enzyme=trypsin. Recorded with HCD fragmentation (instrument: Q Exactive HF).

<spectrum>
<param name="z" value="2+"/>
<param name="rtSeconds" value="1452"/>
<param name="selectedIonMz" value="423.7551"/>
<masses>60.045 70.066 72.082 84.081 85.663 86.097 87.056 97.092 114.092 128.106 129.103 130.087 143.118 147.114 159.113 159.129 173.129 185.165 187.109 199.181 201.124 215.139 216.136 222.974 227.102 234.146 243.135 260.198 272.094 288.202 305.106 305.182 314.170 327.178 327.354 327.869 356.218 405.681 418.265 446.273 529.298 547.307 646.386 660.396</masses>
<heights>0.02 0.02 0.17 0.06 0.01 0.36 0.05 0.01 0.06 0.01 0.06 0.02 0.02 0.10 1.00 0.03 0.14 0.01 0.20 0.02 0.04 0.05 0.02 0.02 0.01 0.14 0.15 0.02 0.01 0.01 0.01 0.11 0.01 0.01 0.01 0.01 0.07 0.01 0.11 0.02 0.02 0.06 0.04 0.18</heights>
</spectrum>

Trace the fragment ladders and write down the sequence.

The precursor has m/z 423.7551 and charge 2+, which gives a neutral mass of 845.496 Da.

Stepping through the y ions from the C-terminus, beginning from water plus a proton (19.018):
y1 147.114: +128.096 = K
y2 234.146: +87.032 = S
y3 305.182: +71.036 = A
y4 418.265: +113.083 = L/I
y5 547.307: +129.042 = E
y6 660.396: +113.089 = L/I
Interval from the last y ion to the full peptide (MH+): 186.11 = a gap that may be S + V (this step gives no order)

The steps fix [186.11 Da]LELASK, where a mass stands for residues that they leave open. L = Leu or Ile.

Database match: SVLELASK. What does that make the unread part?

186.11 = SV (calculated 186.100)
Total: 845.486 Da calculated, 845.496 Da from the precursor.

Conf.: 0.90
Assigned peaks: y1 at 147.11; y2 at 234.15; y3 at 305.18; y4 at 418.27; y5 at 547.31; y6 at 660.40; b2 at 187.11; y1-H2O at 129.10; y1-NH3 at 130.09; y2-H2O at 216.14; y4-NH3 2+ at 201.12; y5-H2O at 529.30; a1 at 60.05; a2 at 159.11; internal LE-CO at 215.14; internal LE at 243.14; internal ELA at 314.17; internal LEL at 356.22; V immonium at 72.08; K-NH3 immonium at 84.08; L/I immonium at 86.10